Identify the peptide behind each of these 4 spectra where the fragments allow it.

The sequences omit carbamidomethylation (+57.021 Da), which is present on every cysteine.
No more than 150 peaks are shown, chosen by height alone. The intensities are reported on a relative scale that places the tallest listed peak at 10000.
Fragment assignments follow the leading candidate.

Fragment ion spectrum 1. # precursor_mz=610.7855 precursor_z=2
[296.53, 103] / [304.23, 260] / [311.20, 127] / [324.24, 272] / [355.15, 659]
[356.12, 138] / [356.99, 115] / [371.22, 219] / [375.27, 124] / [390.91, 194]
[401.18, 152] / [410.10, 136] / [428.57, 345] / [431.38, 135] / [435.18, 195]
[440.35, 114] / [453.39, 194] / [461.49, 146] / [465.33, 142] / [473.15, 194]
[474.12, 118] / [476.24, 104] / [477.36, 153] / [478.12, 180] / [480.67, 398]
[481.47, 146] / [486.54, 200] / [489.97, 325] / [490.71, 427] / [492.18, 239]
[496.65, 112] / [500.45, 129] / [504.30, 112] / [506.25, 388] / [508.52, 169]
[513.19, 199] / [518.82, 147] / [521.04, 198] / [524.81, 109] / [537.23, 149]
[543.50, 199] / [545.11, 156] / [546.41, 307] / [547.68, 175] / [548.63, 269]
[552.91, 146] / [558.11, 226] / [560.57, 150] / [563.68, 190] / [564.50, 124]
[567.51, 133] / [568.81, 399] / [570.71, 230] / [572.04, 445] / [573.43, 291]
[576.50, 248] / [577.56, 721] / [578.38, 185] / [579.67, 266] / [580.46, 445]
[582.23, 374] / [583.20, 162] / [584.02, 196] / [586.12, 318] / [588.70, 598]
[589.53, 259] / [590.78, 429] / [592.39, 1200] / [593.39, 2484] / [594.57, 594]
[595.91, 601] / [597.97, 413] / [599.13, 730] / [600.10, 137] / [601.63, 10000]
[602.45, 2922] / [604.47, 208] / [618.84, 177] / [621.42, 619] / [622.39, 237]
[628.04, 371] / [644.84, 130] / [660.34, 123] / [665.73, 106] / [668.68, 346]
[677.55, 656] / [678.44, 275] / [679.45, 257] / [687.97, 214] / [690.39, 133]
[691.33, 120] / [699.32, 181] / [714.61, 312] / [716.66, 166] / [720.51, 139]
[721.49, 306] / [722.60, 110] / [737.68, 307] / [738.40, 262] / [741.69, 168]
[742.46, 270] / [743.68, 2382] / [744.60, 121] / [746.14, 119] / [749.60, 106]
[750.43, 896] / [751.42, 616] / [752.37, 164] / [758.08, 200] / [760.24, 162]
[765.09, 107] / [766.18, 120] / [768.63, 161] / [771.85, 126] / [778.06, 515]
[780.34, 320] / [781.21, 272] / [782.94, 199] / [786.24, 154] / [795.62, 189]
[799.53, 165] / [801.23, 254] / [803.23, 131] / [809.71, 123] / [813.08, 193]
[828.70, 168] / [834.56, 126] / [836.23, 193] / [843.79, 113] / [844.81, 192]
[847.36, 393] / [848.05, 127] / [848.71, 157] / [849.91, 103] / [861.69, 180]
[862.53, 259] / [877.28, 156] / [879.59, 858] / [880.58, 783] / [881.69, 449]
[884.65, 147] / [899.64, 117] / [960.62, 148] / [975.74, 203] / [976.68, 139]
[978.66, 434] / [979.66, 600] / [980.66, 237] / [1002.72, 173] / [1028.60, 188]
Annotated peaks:
mz,ion
601.63,precursor-H2O++
750.43,y6+
879.59,y7+
621.42,y5+
978.66,y8+
506.25,y4+
714.61,b6+
324.24,b3-NH3+
304.23,y2+
622.39,y5+ isotope
Proposed sequence: QLVEEDAMER isolated at M+1 (confidence 99%)

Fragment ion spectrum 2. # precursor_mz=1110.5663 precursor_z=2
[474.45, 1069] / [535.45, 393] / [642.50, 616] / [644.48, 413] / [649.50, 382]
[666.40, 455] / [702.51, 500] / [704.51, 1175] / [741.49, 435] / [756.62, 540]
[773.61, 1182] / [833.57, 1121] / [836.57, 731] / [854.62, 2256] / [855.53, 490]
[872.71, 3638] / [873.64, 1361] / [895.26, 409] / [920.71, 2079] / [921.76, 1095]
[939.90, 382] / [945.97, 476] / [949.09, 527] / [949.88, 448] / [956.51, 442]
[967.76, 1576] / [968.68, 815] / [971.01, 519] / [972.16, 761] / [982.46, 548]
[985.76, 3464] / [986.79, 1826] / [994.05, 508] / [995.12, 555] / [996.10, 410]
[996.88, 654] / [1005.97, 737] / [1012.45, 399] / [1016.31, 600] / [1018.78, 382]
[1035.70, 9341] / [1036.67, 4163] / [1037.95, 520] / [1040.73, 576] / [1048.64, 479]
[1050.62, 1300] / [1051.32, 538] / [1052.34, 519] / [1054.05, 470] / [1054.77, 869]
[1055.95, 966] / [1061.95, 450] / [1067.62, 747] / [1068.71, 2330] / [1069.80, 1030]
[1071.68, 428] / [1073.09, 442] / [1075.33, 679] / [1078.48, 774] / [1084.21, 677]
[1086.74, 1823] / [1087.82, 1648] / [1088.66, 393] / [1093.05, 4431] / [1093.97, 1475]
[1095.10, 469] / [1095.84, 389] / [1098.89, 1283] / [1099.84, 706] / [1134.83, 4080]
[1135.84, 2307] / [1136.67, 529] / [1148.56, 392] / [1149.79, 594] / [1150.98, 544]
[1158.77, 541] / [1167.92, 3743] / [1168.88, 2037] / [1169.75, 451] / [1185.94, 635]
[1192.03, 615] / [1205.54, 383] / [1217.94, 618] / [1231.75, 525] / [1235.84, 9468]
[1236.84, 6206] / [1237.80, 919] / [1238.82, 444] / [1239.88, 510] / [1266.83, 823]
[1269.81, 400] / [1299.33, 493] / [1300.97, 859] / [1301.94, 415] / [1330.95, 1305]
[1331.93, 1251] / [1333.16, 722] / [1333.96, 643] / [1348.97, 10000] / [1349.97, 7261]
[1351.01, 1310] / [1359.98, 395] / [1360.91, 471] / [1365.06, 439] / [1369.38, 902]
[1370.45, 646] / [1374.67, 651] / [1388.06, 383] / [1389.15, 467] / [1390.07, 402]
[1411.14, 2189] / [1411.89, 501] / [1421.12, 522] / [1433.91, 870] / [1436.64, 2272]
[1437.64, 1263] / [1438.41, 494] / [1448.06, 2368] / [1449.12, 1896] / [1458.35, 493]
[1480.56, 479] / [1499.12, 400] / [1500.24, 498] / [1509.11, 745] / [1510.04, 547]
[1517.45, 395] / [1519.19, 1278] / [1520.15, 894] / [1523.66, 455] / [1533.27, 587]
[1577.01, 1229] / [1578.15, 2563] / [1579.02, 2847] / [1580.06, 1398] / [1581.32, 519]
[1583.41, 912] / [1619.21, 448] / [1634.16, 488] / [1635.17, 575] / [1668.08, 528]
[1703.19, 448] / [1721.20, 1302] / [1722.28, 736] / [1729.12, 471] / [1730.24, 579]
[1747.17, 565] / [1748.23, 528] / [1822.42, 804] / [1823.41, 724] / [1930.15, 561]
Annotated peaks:
mz,ion
1348.97,y12+
1235.84,y11+
1035.70,y9+
1349.97,y12+ isotope
1236.84,y11+ isotope
1036.67,y9+ isotope
1134.83,y10+
1167.92,b12-H2O+
872.71,b9+
985.76,b10+
1448.06,y13+
1068.71,b11-H2O+
1135.84,y10+ isotope
854.62,b9-H2O+
920.71,y8+
1449.12,y13+ isotope
986.79,b10+ isotope
1086.74,b11+
967.76,b10-H2O+
873.64,b9+ isotope
1330.95,y12-H2O+
1721.20,y16+
773.61,b8+
704.51,y6+
833.57,y7+
921.76,y8+ isotope
474.45,y4+
1300.97,b13+
1722.28,y16+ isotope
1185.94,b12+
1730.24,b17-H2O+ isotope
1747.17,b17+
1930.15,b19-NH3+
756.62,b8-NH3+
1748.23,b17+ isotope
702.51,b7+
1729.12,b17-H2O+
1301.94,b13+ isotope
1388.06,b14+
1018.78,y9-NH3+
Proposed sequence: N[+0.9840]GLLTSDAVLTVDSETESIVR (confidence 90%)

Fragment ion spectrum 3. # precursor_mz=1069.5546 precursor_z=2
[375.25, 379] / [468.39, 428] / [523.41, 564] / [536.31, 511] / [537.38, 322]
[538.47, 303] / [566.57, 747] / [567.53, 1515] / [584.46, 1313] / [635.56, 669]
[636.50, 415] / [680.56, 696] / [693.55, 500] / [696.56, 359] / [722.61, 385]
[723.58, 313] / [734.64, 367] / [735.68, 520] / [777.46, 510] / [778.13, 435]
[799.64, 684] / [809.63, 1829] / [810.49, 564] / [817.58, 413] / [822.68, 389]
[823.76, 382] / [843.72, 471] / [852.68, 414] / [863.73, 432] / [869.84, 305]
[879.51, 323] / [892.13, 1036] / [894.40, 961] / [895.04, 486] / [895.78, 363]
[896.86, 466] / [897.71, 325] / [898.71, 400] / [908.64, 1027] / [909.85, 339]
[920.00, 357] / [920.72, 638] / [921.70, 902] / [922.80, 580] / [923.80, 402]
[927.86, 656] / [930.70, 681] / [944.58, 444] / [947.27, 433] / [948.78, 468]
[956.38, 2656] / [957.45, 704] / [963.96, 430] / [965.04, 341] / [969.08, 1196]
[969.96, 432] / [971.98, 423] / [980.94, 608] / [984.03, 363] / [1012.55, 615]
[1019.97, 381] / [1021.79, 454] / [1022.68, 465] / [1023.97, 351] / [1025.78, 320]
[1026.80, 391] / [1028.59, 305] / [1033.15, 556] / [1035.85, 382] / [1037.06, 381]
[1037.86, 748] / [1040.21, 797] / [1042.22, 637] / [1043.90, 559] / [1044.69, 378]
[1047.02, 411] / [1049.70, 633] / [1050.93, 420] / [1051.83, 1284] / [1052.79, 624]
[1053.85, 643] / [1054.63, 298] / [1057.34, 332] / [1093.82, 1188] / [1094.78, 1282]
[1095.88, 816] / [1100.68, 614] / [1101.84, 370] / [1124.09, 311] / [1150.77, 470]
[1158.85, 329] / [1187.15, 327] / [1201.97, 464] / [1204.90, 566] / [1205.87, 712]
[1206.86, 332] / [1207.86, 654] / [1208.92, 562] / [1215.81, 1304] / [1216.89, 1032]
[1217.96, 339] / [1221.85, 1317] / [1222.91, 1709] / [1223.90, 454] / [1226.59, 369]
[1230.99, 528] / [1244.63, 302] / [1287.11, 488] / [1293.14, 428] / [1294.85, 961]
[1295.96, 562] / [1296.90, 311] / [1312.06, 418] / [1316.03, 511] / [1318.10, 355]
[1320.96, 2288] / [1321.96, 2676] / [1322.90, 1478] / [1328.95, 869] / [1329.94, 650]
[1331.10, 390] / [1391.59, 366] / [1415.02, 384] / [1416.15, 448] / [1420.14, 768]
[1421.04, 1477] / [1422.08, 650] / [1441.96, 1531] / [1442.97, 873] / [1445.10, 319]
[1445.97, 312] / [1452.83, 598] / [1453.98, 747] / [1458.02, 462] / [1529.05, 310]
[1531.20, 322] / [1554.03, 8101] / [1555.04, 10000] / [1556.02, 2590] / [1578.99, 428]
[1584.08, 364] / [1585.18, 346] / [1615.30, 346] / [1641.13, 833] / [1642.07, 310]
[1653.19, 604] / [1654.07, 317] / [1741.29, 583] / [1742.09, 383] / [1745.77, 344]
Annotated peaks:
mz,ion
1554.03,y13+
809.63,b8+
567.53,b6-NH3+
584.46,b6+
1215.81,y10+
969.08,y17++
921.70,y8+
1328.95,y11+
566.57,b6-H2O+
1329.94,y11+ isotope
810.49,b8+ isotope
523.41,y4+
693.55,y6+
468.39,b5-NH3+
636.50,y5+
822.68,y7+
Proposed sequence: SLVANVPQLYMVEGIDNFK isolated at M+1 (confidence 99%)

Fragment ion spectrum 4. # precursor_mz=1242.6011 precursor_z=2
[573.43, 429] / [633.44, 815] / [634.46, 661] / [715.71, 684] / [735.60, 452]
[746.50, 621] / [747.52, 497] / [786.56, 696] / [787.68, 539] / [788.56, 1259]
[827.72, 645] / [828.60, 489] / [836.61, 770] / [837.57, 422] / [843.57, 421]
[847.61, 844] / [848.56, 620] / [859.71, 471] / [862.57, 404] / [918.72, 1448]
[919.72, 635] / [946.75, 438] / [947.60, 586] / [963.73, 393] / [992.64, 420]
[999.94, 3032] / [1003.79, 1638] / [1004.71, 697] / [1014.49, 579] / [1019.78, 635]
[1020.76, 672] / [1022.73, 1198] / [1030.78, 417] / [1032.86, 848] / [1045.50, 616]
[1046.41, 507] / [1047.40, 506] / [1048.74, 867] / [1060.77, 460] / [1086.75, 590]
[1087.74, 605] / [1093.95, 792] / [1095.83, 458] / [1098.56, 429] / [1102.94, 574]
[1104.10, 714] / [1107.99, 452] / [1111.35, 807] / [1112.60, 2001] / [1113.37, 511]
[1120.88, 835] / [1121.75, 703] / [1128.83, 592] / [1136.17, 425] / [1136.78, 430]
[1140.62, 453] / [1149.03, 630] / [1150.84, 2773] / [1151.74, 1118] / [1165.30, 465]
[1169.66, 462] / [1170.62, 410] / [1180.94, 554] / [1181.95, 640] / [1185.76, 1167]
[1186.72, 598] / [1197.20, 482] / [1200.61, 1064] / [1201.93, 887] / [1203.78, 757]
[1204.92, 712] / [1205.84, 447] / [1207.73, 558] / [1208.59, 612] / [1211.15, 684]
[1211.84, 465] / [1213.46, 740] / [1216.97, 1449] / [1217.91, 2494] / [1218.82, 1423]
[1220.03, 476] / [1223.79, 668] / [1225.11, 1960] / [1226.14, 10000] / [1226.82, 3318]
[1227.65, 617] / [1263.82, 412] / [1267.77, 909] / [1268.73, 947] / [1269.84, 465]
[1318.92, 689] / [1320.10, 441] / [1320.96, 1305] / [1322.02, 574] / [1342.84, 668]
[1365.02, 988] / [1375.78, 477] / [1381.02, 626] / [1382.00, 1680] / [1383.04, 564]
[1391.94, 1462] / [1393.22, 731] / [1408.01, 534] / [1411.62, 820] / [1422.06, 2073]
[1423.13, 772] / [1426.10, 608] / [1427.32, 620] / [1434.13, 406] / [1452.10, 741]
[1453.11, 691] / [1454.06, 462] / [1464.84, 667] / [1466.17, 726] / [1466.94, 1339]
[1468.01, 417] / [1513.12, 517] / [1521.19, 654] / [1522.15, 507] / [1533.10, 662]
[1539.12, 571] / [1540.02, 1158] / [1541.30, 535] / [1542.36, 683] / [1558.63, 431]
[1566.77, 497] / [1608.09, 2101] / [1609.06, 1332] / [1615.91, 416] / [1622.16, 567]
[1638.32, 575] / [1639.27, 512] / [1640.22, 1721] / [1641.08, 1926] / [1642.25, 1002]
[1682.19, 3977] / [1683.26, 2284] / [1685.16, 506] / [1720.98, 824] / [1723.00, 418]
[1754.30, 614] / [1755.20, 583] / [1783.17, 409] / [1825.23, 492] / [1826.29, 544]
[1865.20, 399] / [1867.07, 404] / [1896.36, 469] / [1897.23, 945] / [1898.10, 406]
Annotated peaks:
mz,ion
1217.91,b12+
1641.08,y15+ isotope
1640.22,y15+
918.72,y8+
1218.82,b12+ isotope
1185.76,y22++
1365.02,b13+
1267.77,y11+
847.61,y7+
1120.88,y10+
1720.98,b17-H2O+
633.44,y5+
1121.75,y10+ isotope
827.72,b8-H2O+
919.72,y8+ isotope
1019.78,y9+
1381.02,y12+
746.50,y6+
1087.74,b11-NH3+
1086.75,b11-H2O+
946.75,b9+
573.43,b5-NH3+
Proposed sequence: NAW[+31.9898]SVAAITSAIM[+15.9949]TTATIQDNEK (confidence 80%)

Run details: The sample under study is from Selaginella moellendorffii. Conditions of this sample: run type: fraction series; material: green tissue; extract: native protein extract, size exclusion chromatography; fraction: SEC fraction 30. The enzyme used for digestion was trypsin. These spectra were measured on Orbitrap Fusion Lumos. Fragment m/z values are accurate only to about 0.5.